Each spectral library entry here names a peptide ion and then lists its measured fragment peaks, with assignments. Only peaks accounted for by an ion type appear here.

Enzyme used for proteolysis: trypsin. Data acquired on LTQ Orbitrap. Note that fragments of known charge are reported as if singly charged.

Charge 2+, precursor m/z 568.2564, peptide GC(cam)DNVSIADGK
86.096=281 "imm. L/I",
218.059=490 "b2",
319.159=399 "y3",
590.316=999 "y6",
689.378=410 "y7",
803.436=331 "y8",
918.450=821 "y9"
Confidence: 99%